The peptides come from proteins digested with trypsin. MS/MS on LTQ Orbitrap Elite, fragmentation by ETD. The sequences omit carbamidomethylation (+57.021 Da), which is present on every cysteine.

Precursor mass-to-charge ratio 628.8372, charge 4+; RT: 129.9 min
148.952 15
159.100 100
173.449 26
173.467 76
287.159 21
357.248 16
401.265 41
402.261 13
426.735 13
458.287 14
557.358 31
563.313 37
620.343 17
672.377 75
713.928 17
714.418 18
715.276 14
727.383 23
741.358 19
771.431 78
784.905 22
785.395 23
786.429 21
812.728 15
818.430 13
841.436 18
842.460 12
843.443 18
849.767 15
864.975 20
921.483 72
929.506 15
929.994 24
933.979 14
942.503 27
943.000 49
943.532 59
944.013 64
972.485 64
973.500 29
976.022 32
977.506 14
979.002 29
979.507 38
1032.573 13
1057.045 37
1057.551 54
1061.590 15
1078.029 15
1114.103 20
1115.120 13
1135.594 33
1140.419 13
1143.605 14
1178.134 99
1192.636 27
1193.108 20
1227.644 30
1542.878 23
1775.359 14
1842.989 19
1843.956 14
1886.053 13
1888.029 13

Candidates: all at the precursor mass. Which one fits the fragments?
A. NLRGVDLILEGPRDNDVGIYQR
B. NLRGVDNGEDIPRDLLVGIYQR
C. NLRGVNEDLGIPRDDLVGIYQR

B

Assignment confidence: 99%
Assignments: 159.100 = z1 | 287.159 = z2 | 401.265 = c3 | 458.287 = c4 | 557.358 = c5 | 563.313 = z4 | 672.377 = c6 | 713.928 = z12++ | 727.383 = c13++ | 771.431 = z13++ | 784.905 = c14++ | 786.429 = c7 | 841.436 = c15++ | 843.443 = c8 | 921.483 = z16++ | 972.485 = c9 | 976.022 = c18++ | 979.002 = z17++ | 979.507 = z17++ isotope | 1032.573 = c19++ | 1057.045 = z19++ | 1057.551 = z19++ isotope | 1114.103 = c20++ | 1178.134 = c21++ | 1542.878 = z13+H | 1842.989 = z16+H